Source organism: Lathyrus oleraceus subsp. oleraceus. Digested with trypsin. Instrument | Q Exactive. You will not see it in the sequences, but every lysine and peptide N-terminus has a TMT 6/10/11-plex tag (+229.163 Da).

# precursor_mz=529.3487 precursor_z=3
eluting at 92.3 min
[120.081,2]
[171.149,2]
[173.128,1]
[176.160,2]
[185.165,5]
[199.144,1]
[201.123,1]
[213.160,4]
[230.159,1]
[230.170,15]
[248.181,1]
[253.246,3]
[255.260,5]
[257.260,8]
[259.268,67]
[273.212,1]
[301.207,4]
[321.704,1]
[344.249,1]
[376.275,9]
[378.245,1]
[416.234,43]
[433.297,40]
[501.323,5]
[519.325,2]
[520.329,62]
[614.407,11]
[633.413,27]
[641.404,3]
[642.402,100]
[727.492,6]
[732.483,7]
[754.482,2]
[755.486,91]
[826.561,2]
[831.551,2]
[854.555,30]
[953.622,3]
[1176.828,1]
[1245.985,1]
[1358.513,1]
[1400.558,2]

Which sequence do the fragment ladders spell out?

From precursor m/z 529.3487 and charge 3+, the neutral mass comes to 1585.024 Da.

y ladder, read from the C-terminal end, beginning with water plus a proton (19.018):
y1 376.275: +357.257 = K(+229.16)
y2 433.297: +57.022 = G
y3 520.329: +87.032 = S
y4 633.413: +113.084 = L/I
y5 732.483: +99.070 = V
y6 831.551: +99.068 = V
Whole peptide (MH+) minus the last y ion: 754.48 = a gap that this step does not resolve

From a start of one proton (1.007), the b ions read from the N-terminal end:
b1 301.207: +300.200 = A with the terminal +229.16
b2 416.234: +115.027 = D
b4 642.402: +226.168 = possibly L/I + L/I
b5 755.486: +113.084 = L/I
b6 854.555: +99.069 = V
b7 953.622: +99.067 = V

The steps fix AD[226.168 Da]LVVLSGK, where a mass stands for residues that they leave open. Leu and Ile weigh the same, so both are written L.

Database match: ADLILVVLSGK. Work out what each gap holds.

226.168 = LI (calculated 226.168)
Whole peptide: calculated 1585.022 Da, measured 1585.024.

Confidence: 0.99
Fragment matches:
171.15	internal-VV-CO
173.13	internal-LS-CO
185.17	internal-LV-CO
199.14	internal-VV
201.12	internal-LS
213.16	internal-LV
230.17	cleaved tag
273.21	a1
301.21	b1
376.28	y1
416.23	b2
433.30	y2
501.32	a3
520.33	y3
614.41	a4
633.41	y4
642.40	b4
727.49	a5
732.48	y5
755.49	b5
826.56	a6
831.55	y6
854.56	b6
953.62	b7